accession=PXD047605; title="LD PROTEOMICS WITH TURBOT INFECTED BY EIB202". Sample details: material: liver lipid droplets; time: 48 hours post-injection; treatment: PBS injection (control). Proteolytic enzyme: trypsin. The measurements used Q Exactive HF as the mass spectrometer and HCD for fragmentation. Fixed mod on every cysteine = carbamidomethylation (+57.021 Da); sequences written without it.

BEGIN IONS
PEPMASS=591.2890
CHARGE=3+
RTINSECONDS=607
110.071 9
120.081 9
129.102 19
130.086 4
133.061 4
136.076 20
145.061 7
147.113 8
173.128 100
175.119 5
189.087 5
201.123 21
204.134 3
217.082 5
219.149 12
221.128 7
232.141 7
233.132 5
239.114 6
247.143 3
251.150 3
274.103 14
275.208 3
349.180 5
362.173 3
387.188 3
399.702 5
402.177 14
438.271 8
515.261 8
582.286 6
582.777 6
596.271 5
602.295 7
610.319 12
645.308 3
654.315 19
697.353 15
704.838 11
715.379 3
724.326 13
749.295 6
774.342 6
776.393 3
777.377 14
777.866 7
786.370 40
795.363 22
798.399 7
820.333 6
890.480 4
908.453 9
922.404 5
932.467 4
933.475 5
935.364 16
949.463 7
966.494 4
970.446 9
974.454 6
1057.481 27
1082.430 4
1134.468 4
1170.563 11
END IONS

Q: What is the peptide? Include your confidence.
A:
#1 SLYTHISGDTSGDYKK - firm

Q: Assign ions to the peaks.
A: 173.128 [a(2)] | 786.370 [y(14)(2+)] | 1057.481 [y(10)] | 201.123 [b(2)] | 136.076 [Imm-Y] | 129.102 [y(1)-H2O] | 654.315 [y(12)(2+)] | 697.353 [y(6)] | 402.177 [internal YTH] | 274.103 [internal GDT] | 610.319 [y(5)] | 704.838 [y(13)(2+)] | 1170.563 [y(11)] | 110.071 [Imm-H] | 970.446 [y(9)] | 515.261 [internal LYTH] | 147.113 [y(1)] | 438.271 [y(3)] | 145.061 [internal SG] | 798.399 [y(7)] | 602.295 [b(5)] | 974.454 [b(9)] | 239.114 [internal TH] | 217.082 [internal DT] | 189.087 [internal TS] | 399.702 [y(7)(2+)] | 349.180 [y(6)(2+)] | 130.086 [y(1)-NH3] | 251.150 [internal HI] | 275.208 [y(2)] | 645.308 [y(12)-H2O(2+)] | 715.379 [b(6)]

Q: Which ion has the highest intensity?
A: At m/z 173.128: a(2), corresponding to the first 2 residues (SL), charge 1+, minus CO.

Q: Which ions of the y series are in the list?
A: y1, y2, y3, y5, y6, y7, y9, y10, y11, y12, y13 and y14.

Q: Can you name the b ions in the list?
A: b2, b5, b6 and b9.

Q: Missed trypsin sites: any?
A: 1 (after K15).